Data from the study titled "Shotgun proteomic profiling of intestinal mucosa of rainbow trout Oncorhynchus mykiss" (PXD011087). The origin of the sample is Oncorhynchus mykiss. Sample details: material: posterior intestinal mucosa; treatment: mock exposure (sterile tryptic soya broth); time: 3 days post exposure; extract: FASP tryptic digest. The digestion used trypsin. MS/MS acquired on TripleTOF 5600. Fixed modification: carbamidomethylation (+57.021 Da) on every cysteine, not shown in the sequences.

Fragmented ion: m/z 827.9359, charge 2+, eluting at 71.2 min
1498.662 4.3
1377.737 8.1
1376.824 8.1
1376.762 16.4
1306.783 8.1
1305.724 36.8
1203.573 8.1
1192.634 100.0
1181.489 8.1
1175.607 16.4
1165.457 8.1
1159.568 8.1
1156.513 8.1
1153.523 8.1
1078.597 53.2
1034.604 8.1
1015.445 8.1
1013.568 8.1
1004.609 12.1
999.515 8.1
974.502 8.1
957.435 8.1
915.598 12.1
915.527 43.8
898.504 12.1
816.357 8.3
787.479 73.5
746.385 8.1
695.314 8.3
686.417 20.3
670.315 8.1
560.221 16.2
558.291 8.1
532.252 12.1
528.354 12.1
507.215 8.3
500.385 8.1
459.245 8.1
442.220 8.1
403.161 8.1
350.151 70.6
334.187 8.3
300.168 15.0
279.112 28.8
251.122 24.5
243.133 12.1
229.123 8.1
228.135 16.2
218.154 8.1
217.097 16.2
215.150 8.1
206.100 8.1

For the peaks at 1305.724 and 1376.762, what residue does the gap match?
Gap of 71.038 observed, consistent with residue mass 71.037 for alanine (A).

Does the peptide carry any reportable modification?
No, nothing to report.

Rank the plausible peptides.
MFAINYQTGEILVR (prob. 0.99)

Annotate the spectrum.
228.135 = internal IN, 243.133 = internal EI, 251.122 = a2, 279.112 = b2, 350.151 = b3, 686.417 = y6, 787.479 = y7, 898.504 = y8-NH3, 915.527 = y8, 1078.597 = y9, 1175.607 = y10-NH3, 1192.634 = y10, 1305.724 = y11, 1376.762 = y12

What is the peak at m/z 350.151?
mz=350.151; ion=b3; description=the first 3 residues (MFA), charge 1+